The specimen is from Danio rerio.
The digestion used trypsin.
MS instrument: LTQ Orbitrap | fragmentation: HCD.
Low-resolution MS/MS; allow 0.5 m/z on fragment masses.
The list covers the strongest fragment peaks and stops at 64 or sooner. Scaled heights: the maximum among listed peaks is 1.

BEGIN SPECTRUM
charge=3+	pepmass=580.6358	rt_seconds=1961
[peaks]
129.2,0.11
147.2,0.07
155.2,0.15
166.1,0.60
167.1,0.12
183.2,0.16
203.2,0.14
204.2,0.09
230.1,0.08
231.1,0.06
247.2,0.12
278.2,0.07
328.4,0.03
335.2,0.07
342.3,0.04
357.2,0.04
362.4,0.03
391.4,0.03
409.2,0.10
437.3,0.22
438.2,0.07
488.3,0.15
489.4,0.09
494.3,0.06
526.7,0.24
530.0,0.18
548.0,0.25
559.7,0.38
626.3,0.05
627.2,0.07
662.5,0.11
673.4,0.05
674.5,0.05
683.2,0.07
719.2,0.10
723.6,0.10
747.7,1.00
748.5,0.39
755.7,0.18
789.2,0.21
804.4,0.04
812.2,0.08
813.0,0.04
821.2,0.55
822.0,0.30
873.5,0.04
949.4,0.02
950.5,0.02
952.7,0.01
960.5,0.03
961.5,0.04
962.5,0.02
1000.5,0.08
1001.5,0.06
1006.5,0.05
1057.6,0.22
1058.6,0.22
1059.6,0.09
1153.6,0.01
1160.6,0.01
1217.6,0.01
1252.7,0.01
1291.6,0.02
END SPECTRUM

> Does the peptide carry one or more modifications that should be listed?
Yes, it bears oxidation on M2 and carbamidomethylation on K12.

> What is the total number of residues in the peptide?
16 amino acid residues.

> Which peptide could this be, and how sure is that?
#1 VM(ox)GNAGHPSSLK(cam)PIMK (strong)

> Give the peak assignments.
| m/z | ion |
|---|---|
| 129.2 | y(1)-H2O |
| 147.2 | y(1) |
| 247.2 | b(2) |
| 278.2 | y(2) |
| 342.3 | b(7)++ |
| 391.4 | y(3) |
| 437.3 | y(7)++ |
| 488.3 | y(4) |
| 548.0 | y(15)+++ |
| 626.3 | y(11)++ |
| 673.4 | y(5) |
| 683.2 | b(7) |
| 719.2 | y(13)++ |
| 747.7 | y(14)++ |
| 821.2 | y(15)++ |
| 873.5 | y(7) |
| 960.5 | y(8) |
| 1057.6 | y(9) |
| 1252.7 | b(12) |

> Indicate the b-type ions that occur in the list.
b2, b7 and b12.

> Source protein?
Vitellogenin 6 precursor (vtg6, A0A8M1NG90), residues 494 to 509; the same sequence is also encoded elsewhere (other genes: 5).